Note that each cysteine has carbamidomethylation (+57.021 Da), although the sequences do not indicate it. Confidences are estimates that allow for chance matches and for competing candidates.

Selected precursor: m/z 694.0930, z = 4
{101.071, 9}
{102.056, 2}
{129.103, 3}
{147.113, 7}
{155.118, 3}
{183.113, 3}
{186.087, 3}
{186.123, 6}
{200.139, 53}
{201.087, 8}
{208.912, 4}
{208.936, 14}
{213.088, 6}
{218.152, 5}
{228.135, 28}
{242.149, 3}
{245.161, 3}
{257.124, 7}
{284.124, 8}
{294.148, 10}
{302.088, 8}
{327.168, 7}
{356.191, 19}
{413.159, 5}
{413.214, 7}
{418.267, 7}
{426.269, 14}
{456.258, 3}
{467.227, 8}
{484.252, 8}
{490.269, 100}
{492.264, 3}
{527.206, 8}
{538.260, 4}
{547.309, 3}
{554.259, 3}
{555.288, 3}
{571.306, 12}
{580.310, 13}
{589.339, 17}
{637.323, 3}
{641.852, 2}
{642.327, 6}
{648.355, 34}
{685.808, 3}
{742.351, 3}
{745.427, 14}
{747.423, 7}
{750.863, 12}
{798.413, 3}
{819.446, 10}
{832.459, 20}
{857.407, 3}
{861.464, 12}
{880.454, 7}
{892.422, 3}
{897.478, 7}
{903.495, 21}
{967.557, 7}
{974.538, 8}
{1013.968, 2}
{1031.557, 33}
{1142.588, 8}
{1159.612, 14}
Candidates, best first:
* AENNKETENKQTIPDAENVTETVAK (0.90)
Molecular formula: C114H189N33O47; Calculated mass: 2772.3414 Da; Mass error: +0.6 ppm; Share of listed intensity explained: 26%; Species: Liquorilactobacillus hordei
Fragment ions:
- y1, 147.113
- y2, 218.152
- y4, 418.267
- y5, 547.309
- y6, 648.355
- y7, 747.423
- y8, 861.464
- y12^2, 637.323
- b2, 201.087
- b13^2, 750.863
- b16^2, 892.422
- b18^2, 1013.968
- y1-H2O, 129.103
- y2-H2O, 200.139
- b12-NH3^2, 685.808
- b13-NH3^2, 742.351
- immonium Q, 101.071
- immonium E, 102.056
Likely interfering peptide: NIQGAASGVVPVM(ox)K, charge 2, m/z 693.87; its peaks: b2 228.135, y2 294.148, b3 356.191, b4 413.214, b5 484.252, y4 490.269, b6 555.288, y5 589.339, y7 745.427, b9 798.413, y8 832.459, b10 897.478, y9 903.495, y10 974.538, y11 1031.557, y12 1159.612

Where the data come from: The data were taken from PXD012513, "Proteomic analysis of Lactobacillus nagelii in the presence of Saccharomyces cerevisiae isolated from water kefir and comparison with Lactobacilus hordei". The sample was digested using trypsin. Instrument = Q Exactive HF; fragmentation = HCD.